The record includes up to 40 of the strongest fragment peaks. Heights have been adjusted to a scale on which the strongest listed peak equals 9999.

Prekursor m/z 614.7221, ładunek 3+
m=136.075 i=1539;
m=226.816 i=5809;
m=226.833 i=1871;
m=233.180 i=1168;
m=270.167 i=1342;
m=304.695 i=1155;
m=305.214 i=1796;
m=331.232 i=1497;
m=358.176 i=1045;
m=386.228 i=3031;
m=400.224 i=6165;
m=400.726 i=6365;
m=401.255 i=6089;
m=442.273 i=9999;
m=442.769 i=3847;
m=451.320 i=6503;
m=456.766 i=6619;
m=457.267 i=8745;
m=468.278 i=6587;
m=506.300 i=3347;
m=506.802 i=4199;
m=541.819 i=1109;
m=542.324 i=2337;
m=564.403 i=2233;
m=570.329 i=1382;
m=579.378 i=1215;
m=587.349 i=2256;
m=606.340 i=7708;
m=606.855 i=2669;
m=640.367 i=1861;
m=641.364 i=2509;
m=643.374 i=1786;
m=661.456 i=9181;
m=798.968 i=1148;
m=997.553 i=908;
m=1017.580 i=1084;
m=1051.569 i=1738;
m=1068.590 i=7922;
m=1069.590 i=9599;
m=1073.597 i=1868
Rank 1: (tmtpro)-HPPYLVAVPLK(tmtpro)
How sure: 99%
Other candidates: none close
Mods: a TMTpro tag on the N-terminus and a TMTpro tag on K11; Elemental formula: C77[13C]14H146N16[15N]4O19; Protein: Uncharacterized protein (Bd1183, Q6MNQ7); Observed mass: 1841.144 Da; Order taken from the database: P3-Y4
What each peak is: 451.320 -> y1+ | 564.403 -> y2+ | 661.456 -> y3+ | 331.232 -> y3++ | 442.273 -> b1+ | 270.167 -> b2++ | 400.224 -> b4++ | 456.766 -> b5++ | 506.300 -> b6++ | 541.819 -> b7++ | 358.176 -> int PPY | 570.329 -> int PPYLV | 641.364 -> int PPYLVA | 136.075 -> immonium Y | 305.214 -> whole tag | 400.726 -> b4++ 13C | 506.802 -> b6++ 13C

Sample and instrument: The sample derives from Bdellovibrio bacteriovorus HD100. Sample conditions: strain: HD100 and K-12 MG1655; material: cell pellet; genotype: wild type; medium: Ca/HEPES buffer. The peptides result from digestion with trypsin. Instrument for these spectra: Orbitrap Fusion Lumos.